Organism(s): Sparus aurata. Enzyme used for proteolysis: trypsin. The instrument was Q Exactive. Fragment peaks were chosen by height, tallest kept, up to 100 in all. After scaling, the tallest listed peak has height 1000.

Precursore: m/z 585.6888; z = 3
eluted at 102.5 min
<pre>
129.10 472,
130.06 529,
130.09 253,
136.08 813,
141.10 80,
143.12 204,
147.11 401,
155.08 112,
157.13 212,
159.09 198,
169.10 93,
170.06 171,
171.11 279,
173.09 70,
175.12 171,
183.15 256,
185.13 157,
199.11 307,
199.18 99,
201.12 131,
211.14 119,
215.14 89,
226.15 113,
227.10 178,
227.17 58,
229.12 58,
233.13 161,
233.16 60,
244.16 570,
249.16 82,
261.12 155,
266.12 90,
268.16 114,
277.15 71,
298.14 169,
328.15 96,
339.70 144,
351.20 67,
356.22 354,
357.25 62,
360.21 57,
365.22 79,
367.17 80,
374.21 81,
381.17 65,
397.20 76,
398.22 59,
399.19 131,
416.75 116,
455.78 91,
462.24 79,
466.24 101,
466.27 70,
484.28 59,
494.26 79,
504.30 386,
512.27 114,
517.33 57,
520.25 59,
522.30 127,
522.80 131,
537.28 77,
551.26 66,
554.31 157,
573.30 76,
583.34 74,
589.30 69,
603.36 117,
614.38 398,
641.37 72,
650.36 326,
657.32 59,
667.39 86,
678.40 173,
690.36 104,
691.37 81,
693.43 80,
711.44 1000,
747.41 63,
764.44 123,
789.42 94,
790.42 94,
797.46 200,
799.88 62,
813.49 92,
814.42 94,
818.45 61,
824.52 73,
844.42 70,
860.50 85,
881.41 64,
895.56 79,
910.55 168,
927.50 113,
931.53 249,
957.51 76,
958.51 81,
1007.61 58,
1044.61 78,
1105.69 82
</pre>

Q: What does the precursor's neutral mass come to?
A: Subtract 1.00728 from the m/z and multiply the result by 3: 1754.045 Da.

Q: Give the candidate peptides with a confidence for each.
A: LAVTHQPLALPPGLTVK
Confidence: confident, 99%

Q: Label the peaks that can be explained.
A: y1 = 147.11; y5 = 517.33; y6 = 614.38; y7 = 711.44; y7^2 = 356.22; y8 = 824.52; y9 = 895.56; y11 = 1105.69; b2 = 185.13; b5 = 522.30; b6 = 650.36; b7 = 747.41; b7^2 = 374.21; b9 = 931.53; b9^2 = 466.27; b10 = 1044.61; y1-H2O = 129.10; y1-NH3 = 130.09; y7-H2O = 693.43; a2 = 157.13; internal PGL = 268.16; internal LPPG = 365.22; internal THQ = 367.17; internal VTHQ = 466.24

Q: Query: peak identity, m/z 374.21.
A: Assignment for m/z 374.21: b7^2, i.e. the first 7 residues (LAVTHQP), charge 2+.

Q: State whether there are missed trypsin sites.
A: No.

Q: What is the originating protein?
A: Phosphoribosylformylglycinamidine synthase (PFAS, A0A671VX58), residues 701 to 717.